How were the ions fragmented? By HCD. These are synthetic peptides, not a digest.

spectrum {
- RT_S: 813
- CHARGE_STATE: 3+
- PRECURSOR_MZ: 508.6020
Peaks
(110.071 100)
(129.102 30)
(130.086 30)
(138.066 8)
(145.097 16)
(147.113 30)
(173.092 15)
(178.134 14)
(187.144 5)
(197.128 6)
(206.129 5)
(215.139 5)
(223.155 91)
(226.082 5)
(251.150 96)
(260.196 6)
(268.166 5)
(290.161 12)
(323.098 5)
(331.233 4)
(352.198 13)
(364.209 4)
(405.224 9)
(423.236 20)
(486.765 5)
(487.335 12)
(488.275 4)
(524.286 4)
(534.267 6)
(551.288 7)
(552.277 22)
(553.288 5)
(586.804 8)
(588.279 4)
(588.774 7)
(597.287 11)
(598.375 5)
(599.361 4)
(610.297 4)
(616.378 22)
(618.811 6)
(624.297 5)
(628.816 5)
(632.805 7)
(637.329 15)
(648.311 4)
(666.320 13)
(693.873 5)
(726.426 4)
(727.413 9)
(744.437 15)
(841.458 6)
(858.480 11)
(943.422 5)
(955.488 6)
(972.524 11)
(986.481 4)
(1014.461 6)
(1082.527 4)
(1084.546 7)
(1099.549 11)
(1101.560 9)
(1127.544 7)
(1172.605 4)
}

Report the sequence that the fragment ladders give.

The precursor appears at m/z 508.6020 with charge 3+; its neutral mass is 1522.784 Da.

y series, C-terminal end first, starting from the mass of water plus a proton (19.018):
y1 147.113: +128.095 = K
y2 260.196: +113.083 = L/I
y3 331.233: +71.037 = A
y4 487.335: +156.102 = R
y5 616.378: +129.043 = E
y6 744.437: +128.059 = Q
y7 858.480: +114.043 = N
y8 972.524: +114.044 = N
y9 1101.560: +129.036 = E
y10 1172.605: +71.045 = A
Remainder from the last y ion to MH+: 351.19 = an unread stretch

The b-ion series, read from the N-terminus, with a start of 1.007 (one proton):
b2 251.150: +250.143 = a gap that could be H + L/I
b3 352.198: +101.048 = T
b4 423.236: +71.038 = A
b5 552.277: +129.041 = E
b6 666.320: +114.043 = N

That gives [gap 250.143]TAENNQERALK; these steps do not settle the rest. Any L could be I.

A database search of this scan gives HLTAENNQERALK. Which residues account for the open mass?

- HL: calculated 250.143, observed 250.143
Total: 1522.785 Da calculated, 1522.784 Da from the precursor.

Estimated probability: 0.99
Peak labels: immonium H = 110.071, y1-H2O = 129.102, y1-NH3 = 130.086, internal-TA-CO = 145.097, y1 = 147.113, internal-TA = 173.092, internal-LT-CO = 187.144, internal-LT-H2O = 197.128, internal-LT = 215.139, a2 = 223.155, b2 = 251.150, y2 = 260.196, y3 = 331.233, b3 = 352.198, y6-NH3^2 = 364.209, b4-H2O = 405.224, b4 = 423.236, y8^2 = 486.765, y4 = 487.335, a5 = 524.286, b5-H2O = 534.267, y9^2 = 551.288, b5 = 552.277, y10^2 = 586.804, b10-H2O^2 = 588.279, b10-NH3^2 = 588.774, b10^2 = 597.287, y5 = 616.378, b11-NH3^2 = 624.297, y11-NH3^2 = 628.816, b11^2 = 632.805, y11^2 = 637.329, b6-H2O = 648.311, b6 = 666.320, y12^2 = 693.873, y6-H2O = 726.426, y6-NH3 = 727.413, y6 = 744.437, y7-NH3 = 841.458, y7 = 858.480, y8-NH3 = 955.488, y8 = 972.524, y9-NH3 = 1084.546, y9 = 1101.560, y10 = 1172.605